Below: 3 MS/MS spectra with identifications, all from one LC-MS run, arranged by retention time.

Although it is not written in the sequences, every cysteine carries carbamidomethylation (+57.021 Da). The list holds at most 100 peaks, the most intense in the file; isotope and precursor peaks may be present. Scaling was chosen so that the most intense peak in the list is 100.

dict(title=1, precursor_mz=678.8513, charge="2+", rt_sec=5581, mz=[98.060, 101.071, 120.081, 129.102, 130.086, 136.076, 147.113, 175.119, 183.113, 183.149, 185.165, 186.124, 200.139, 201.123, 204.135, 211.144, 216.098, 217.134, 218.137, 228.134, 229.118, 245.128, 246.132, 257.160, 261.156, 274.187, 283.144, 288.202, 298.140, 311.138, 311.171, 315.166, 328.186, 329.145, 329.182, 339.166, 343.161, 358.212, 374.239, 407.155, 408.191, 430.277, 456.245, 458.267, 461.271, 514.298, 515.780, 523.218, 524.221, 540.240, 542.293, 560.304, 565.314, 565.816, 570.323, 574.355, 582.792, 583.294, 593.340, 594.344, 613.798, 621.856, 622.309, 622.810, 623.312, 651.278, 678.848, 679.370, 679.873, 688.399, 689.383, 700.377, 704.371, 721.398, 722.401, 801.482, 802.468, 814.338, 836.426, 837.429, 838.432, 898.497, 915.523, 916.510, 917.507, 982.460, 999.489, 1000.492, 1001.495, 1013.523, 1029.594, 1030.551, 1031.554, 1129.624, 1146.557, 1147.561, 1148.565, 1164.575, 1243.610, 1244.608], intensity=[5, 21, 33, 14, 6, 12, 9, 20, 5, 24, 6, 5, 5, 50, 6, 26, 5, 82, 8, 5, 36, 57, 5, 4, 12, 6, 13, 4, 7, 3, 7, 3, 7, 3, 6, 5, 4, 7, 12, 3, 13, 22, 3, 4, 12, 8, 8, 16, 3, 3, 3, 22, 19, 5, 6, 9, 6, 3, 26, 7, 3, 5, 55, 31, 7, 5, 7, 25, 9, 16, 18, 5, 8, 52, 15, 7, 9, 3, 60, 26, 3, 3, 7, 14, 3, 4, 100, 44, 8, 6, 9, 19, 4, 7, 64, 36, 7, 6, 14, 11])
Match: IPFYDQYGVVR
Estimated probability: 0.99
Other candidates: nothing close
Labelled peaks:
175.119,y1
274.187,y2
430.277,y4
593.340,y5
721.398,y6
836.426,y7
999.489,y8
1146.557,y9
1243.610,y10
622.309,y10²⁺
211.144,b2
358.212,b3
257.160,y2-NH3
704.371,y6-NH3
982.460,y8-NH3
613.798,y10-NH3²⁺
1164.575,b10-H2O
183.149,a2
678.848,p²⁺
217.134,internal PF-CO
245.128,internal PF
283.144,internal FY-CO
311.138,internal FY
407.155,internal YDQ
408.191,internal PFY
523.218,internal PFYD
651.278,internal PFYDQ
814.338,internal PFYDQY
101.071,immonium Q
120.081,immonium F
136.076,immonium Y
218.137,internal PF-CO M+1
246.132,internal PF M+1
524.221,internal PFYD M+1
594.344,y5 M+1
622.810,y10²⁺ M+1
623.312,y10²⁺ M+2
722.401,y6 M+1
837.429,y7 M+1
838.432,y7 M+2
1000.492,y8 M+1
1001.495,y8 M+2
1147.561,y9 M+1
1148.565,y9 M+2
1244.608,y10 M+1
Another precursor seems to contribute: DLVDNLKGELGGK/2 at m/z 679.37, with y1 147.113, y2 204.135, b2 229.118, y3 261.156, b3 328.186, y4 374.239, y6 560.304, y7 688.399, y8 801.482, y9 915.523, y10 1030.551, y11 1129.624

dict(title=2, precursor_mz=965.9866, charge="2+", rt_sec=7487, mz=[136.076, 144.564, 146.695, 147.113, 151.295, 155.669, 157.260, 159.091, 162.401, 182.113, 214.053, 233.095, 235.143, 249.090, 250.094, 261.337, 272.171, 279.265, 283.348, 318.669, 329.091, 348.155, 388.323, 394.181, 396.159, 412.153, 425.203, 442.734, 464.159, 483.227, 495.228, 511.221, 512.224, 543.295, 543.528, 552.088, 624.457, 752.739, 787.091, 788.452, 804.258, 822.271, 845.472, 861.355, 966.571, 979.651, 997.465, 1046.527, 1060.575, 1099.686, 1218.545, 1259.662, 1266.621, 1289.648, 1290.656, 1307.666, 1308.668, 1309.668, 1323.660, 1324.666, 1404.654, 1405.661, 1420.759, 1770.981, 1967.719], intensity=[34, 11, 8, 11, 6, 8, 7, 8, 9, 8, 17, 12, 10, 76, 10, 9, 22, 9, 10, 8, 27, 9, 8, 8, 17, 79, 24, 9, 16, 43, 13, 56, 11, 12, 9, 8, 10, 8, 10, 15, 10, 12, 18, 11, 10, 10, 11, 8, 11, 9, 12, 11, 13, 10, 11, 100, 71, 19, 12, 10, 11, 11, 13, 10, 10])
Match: TM[Oxidation]YVIPFSMGPVGSTLSK
Estimated probability: 0.90
Other candidates: nothing close
Labelled peaks:
147.113,y1
788.452,y8
845.472,y9
1307.666,y13
1420.759,y14
249.090,b2
412.153,b3
511.221,b4
1046.527,y11-NH3
1289.648,y13-H2O
348.155,b3-CH4SO
483.227,a4
136.076,immonium Y
250.094,b2 M+1
512.224,b4 M+1
1290.656,y13-H2O M+1
1308.668,y13 M+1
1309.668,y13 M+2

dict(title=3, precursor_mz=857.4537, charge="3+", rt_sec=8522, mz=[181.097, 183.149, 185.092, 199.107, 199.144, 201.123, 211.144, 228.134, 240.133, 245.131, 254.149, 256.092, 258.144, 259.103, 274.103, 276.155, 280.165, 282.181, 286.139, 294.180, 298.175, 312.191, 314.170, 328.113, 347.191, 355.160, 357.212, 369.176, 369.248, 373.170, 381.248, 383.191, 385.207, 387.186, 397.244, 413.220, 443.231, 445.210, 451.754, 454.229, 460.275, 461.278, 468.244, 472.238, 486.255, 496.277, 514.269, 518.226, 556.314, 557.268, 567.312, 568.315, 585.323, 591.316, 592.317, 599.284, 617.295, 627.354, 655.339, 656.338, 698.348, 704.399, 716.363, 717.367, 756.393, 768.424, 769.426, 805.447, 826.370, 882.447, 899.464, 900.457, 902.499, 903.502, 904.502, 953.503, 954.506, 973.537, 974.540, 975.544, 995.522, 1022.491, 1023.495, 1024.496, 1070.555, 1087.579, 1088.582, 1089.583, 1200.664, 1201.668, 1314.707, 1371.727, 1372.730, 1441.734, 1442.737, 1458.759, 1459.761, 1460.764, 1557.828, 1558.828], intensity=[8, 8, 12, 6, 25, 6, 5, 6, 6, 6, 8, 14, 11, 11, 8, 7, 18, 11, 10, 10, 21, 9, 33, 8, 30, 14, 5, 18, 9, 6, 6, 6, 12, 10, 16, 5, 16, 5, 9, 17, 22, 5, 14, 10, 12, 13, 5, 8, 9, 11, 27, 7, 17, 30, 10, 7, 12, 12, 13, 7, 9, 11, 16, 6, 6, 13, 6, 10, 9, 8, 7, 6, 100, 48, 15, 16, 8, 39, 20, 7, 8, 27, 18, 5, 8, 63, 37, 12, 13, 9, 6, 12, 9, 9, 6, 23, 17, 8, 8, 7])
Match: VVDASIMPSIVSGNLNAPTIMIAEK
Estimated probability: 0.99
Other candidates: nothing close
Labelled peaks:
276.155,y2
347.191,y3
460.275,y4
591.316,y5
704.399,y6
805.447,y7
902.499,y8
451.754,y8²⁺
973.537,y9
1087.579,y10
1200.664,y11
1314.707,y12
1371.727,y13
1458.759,y14
1557.828,y15
199.144,b2
314.170,b3
385.207,b4
472.238,b5
585.323,b6
716.363,b7
258.144,y2-H2O
1070.555,y10-NH3
1441.734,y14-NH3
454.229,b5-H2O
567.312,b6-H2O
698.348,b7-H2O
995.522,b10-H2O
357.212,a4
181.097,internal PT-H2O
185.092,internal PS
199.107,internal PT
201.123,internal SI
228.134,internal NL
245.131,internal IM
256.092,internal DAS-H2O
259.103,internal SGN
274.103,internal DAS
280.165,internal PSI-H2O
286.139,internal VDA
294.180,internal PTI-H2O
298.175,internal PSI
312.191,internal PTI
373.170,internal VDAS
387.186,internal DASI
397.244,internal PSIV
443.231,internal PTIM
445.210,internal MIAE
556.314,internal PTIMI
627.354,internal PTIMIA
461.278,y4 M+1
568.315,b6-H2O M+1
592.317,y5 M+1
717.367,b7 M+1
903.502,y8 M+1
904.502,y8 M+2
974.540,y9 M+1
975.544,y9 M+2
1088.582,y10 M+1
1089.583,y10 M+2
1201.668,y11 M+1
1372.730,y13 M+1
1442.737,y14-NH3 M+1
1459.761,y14 M+1
1460.764,y14 M+2
1558.828,y15 M+1

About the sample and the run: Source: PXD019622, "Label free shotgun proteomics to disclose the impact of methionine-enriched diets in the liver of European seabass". The sample was prepared from Dicentrarchus labrax. Sample details: material: liver; time: 85 days of feeding. The digestion used trypsin. Mass spectrometer used: Q Exactive.